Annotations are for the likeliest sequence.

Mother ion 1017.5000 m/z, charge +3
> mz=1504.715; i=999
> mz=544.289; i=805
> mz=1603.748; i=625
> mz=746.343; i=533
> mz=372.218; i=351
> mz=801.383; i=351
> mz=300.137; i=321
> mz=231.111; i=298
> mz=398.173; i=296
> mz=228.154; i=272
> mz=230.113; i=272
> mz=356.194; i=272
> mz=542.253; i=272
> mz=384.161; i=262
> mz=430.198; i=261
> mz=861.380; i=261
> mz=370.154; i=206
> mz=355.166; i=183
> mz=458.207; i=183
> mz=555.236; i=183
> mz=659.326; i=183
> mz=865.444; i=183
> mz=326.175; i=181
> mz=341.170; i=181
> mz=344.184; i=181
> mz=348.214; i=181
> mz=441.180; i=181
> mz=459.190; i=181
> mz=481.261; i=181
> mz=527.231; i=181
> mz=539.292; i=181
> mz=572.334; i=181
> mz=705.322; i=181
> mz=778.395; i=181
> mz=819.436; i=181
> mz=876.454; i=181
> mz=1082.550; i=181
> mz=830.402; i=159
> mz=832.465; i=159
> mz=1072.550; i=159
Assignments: 544.289 = y5; 659.326 = y6 +D; 746.343 = y7 +S; 861.380 = y8 +D; 1504.715 = y14; 1603.748 = y15 +V; 459.190 = b6; 356.194 = y3-NH3; 384.161 = b5-H2O; 441.180 = b6-H2O; 865.444 = b18-H2O++; 230.113 = a3; 430.198 = internal TQEA
Proposed sequence: GAESGGIVTQEAPIHVSNVMVIDSDGNPTR
ID confidence: possible, 60%

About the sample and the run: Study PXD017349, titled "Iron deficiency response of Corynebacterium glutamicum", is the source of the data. This sample is of Corynebacterium glutamicum ATCC 13032 origin. Sample details: strain: ATCC 13032; genotype: wild type; material: cells; medium: glucose minimal medium; time: late exponential phase; treatment: regular iron; dose: 36 µM iron. Digestion: trypsin. The mass spectrometer used for acquisition was TripleTOF 6600.